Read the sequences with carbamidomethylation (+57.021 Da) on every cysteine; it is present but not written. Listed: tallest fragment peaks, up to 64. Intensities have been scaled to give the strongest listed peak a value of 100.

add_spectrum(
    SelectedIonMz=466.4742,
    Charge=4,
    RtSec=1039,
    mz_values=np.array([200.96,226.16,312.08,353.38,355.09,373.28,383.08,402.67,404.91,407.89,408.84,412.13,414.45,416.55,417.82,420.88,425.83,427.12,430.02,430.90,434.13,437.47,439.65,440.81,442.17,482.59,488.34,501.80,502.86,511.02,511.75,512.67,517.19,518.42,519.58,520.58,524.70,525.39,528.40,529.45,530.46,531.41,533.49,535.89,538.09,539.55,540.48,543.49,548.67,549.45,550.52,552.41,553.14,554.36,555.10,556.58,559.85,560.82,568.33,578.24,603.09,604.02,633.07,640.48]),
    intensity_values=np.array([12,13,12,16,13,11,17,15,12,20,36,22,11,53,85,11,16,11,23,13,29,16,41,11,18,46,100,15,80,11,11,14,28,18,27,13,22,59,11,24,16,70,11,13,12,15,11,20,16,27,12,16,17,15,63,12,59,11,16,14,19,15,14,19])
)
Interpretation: EAAEKESNAVEGDKETR
Confidence: secure, 99%
Alternative assignments: n/a
Mods: none; Theoretical neutral mass: 1861.8654 Da; Intensity explained: 30%; Cleavages seen: 6 of 16; Protein: Voltage-dependent N-type calcium channel subunit alpha-1B (Cacna1b, O55017); Location: 991-1007; Taxon: Mus musculus; Order taken from the database: E1-A2, K5-S7, A9-V10, E11-R17
Fragment ions: y7^2+ (417.82), y9^2+ (502.86), y10^2+ (559.85), y13^3+ (488.34), y14^3+ (531.41), y15^3+ (555.10)

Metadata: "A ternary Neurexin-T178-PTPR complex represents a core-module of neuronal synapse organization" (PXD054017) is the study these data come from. The study's record names Mus musculus and Rattus norvegicus. The sample: material: brain membrane fraction; treatment: control IgG affinity purification; method: Orbitrap Elite, CID top10. Cleavage enzyme: trypsin. Fragmentation = CID. MS2 resolution: low (0.5 m/z tolerance).